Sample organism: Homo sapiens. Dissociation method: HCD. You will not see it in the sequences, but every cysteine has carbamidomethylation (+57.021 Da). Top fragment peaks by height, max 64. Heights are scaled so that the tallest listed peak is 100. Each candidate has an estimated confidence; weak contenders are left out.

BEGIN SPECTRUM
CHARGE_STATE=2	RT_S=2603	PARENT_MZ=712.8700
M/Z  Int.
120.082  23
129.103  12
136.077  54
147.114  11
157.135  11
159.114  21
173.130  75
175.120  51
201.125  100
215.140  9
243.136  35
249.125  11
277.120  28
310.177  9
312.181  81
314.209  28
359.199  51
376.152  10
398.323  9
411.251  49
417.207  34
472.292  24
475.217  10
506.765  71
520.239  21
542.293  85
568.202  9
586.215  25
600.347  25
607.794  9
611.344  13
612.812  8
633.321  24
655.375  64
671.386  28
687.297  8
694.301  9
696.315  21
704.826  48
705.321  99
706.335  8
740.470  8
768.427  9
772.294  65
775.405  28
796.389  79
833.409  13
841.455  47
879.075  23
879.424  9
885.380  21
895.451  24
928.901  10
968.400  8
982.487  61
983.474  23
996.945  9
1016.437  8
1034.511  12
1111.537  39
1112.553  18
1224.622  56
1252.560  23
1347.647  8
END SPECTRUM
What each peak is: 136.077 = imm. Y | 173.130 = a2 | 175.120 = y1 | 201.125 = b2 | 314.209 = b3 | 520.239 = y4 | 611.344 = b6-H2O | 612.812 = y10 2+ | 633.321 = y5 | 796.389 = y6 | 895.451 = y7 | 982.487 = y8 | 1111.537 = y9 | 1224.622 = y10
Call: TVLESVYIDETR
Match confidence: confident
Close rivals: -
Modifications: none
Chemical formula: C62H101N15O23
Calculated mass: 1423.7195 Da
Intensity explained: 33%
Taxon: Homo sapiens
Observed mass: 1423.725 Da
Residues the ladder does not order: T1-V2, D9-T11